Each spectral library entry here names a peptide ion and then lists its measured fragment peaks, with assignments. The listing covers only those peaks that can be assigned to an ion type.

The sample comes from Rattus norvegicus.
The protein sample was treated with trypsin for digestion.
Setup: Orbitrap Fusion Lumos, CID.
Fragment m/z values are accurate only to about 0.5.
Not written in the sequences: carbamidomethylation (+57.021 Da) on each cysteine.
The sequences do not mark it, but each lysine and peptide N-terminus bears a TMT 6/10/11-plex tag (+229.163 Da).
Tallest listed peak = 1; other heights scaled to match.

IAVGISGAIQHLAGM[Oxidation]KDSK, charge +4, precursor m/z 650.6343
376.31; 0.614 (y1)
463.33; 0.193 (y2)
570.43; 0.638 (b4 or b10^2)
605.84; 0.991 (y7^2)
662.48; 0.344 (y8^2)
683.46; 0.151 (b5)
695.65; 0.654 (b12^2)
731.01; 1.000 (y9^2 or b13^2)
827.55; 0.173 (b7)
898.57; 0.435 (b8)
Certainty: 99%

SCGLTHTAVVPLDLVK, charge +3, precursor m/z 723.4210
376.31; 0.114 (y1)
443.30; 0.064 (b6^2)
457.25; 0.113 (y2-H2O or y6^2)
475.36; 0.103 (y2)
477.24; 0.108 (b2)
493.88; 0.104 (b7^2)
507.08; 0.061 (y7^2)
520.29; 0.116 (b8-H2O^2)
529.26; 0.177 (b8^2)
564.89; 0.083 (y14^3)
569.83; 0.057 (b9-H2O^2)
578.86; 0.841 (b9^2)
588.40; 0.109 (y3)
628.36; 0.940 (b10^2)
676.75; 0.089 (b11^2)
703.40; 0.127 (y4)
717.42; 0.117 (p-H2O^3)
782.08; 0.049 (b13-H2O^2)
790.98; 0.142 (b13^2)
847.52; 0.157 (b14^2)
896.93; 0.163 (b15^2)
913.59; 1.000 (y6)
914.57; 0.125 (y6 isotope)
1012.67; 0.144 (y7)
1255.76; 0.111 (b10)
Certainty: 99%

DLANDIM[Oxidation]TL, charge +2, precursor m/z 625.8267
380.09; 0.033 (y3)
529.26; 0.024 (b3)
616.83; 1.000 (p-H2O^2)
741.42; 0.042 (b5-NH3)
854.51; 0.105 (b6-NH3)
871.45; 0.094 (b6)
1018.47; 0.096 (b7)
Certainty: 99%